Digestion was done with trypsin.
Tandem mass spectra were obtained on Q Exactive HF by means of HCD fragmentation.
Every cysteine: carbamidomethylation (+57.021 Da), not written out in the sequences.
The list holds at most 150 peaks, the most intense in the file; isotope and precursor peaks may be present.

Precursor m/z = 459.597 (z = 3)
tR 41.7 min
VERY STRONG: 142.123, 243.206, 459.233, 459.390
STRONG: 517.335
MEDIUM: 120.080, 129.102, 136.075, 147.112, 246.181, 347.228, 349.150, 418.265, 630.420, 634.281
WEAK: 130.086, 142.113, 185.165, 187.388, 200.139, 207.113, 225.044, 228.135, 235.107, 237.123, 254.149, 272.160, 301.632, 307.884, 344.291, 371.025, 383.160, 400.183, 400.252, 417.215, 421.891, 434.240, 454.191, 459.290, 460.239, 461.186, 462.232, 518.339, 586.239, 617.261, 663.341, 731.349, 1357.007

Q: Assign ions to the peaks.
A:
517.335 y5
418.265 y4
630.420 y6
136.075 Y immonium
147.112 y1
349.150 b3
347.228 y3
246.181 y2
634.281 b6
129.102 y1-H2O
272.160 int(VAT)
130.086 y1-NH3
235.107 b2
254.149 int(VAT-H2O)
462.232 b4
518.339 y5 13C
400.183 int(NIGD)
207.113 a2
434.240 a4
617.261 b6-NH3
400.252 y4-H2O

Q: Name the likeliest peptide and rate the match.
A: YANIGDIIVATVK (0.99)